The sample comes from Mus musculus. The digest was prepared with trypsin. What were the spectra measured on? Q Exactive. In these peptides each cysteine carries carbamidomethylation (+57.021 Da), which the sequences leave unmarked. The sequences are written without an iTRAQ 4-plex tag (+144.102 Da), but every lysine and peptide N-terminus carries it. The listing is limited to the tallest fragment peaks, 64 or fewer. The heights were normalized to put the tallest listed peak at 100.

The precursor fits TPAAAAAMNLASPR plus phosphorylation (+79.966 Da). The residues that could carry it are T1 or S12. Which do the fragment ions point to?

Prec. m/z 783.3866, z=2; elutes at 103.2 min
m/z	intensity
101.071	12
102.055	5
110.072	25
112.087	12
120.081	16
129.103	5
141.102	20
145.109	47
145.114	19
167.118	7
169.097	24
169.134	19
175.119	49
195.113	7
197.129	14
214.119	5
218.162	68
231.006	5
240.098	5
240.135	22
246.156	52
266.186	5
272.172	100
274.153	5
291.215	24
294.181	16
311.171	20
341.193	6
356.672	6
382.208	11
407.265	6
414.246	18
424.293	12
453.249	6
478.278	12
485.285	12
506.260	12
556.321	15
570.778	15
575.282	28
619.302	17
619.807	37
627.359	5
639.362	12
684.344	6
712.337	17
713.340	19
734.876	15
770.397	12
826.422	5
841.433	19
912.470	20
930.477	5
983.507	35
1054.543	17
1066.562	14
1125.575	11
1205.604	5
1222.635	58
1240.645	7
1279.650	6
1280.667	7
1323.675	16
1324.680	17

With the modification on S12 there is a fit to b1 at 246.156, b3 at 414.246 and b5 at 556.321; with it on T1 there is not. The position is S12, as in TPAAAAAMNLAS[+79.9663]PR.

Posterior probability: 99%
Identified fragments: 112.09 -> immonium R-NH3 | 141.10 -> internal PA-CO | 145.11 -> whole tag | 169.10 -> internal PA | 175.12 -> y1 | 214.12 -> internal AAA | 218.16 -> a1 | 240.14 -> internal PAA | 246.16 -> b1 | 272.17 -> y2 | 311.17 -> internal PAAA | 341.19 -> y3-H3PO4 | 382.21 -> internal PAAAA | 414.25 -> b3 | 453.25 -> internal PAAAAA | 485.29 -> b4 | 556.32 -> b5 | 627.36 -> b6 | 639.36 -> y6-H3PO4 | 770.40 -> y7-H3PO4 | 841.43 -> y8-H3PO4 | 912.47 -> y9-H3PO4 | 983.51 -> y10-H3PO4 | 1054.54 -> y11-H3PO4 | 1125.58 -> y12-H3PO4 | 1222.64 -> y13-H3PO4